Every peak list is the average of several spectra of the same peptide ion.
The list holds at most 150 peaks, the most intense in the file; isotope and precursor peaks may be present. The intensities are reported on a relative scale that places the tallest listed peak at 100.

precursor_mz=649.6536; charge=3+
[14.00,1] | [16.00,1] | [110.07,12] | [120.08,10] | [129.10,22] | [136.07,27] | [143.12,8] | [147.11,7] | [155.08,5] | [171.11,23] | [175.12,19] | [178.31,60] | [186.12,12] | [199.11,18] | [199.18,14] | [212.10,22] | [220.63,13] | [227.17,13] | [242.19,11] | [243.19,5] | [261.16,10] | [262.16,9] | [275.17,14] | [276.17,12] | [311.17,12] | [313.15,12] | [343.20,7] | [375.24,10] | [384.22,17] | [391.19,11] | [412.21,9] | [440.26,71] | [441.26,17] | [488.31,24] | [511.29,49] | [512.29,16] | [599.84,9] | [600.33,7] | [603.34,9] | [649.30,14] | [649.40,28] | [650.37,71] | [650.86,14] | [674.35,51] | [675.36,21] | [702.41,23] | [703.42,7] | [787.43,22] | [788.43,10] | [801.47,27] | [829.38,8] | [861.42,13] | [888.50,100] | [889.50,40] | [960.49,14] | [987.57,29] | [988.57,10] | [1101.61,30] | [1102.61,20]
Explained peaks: y1 +R (175.12) | y3 +PA (343.20) | y4 +P (440.26) | y4++ (220.63) | y5 +A (511.29) | y6 +Y (674.35) | y7 +L (787.43) | b2 +VA (171.11) | b8 (829.38) | a2 (143.12) | Imm-Y (136.07) | y4 13C (441.26) | y5 13C (512.29) | y6 13C (675.36) | y7 13C (788.43)
Putative peptide: VALQGNMDPSM(ox)LYAPPAR
Confidence in the match: 0.80
Alternative assignments: VALQGNM(ox)DPSMLYAPPAR - 0.10
The site of the modification is ambiguous.
Source protein: Uroporphyrinogen decarboxylase (hemE, P29680)
Organism: Escherichia coli

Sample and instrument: The sample material stems from Escherichia coli. For these spectra the fragmentation method was HCD.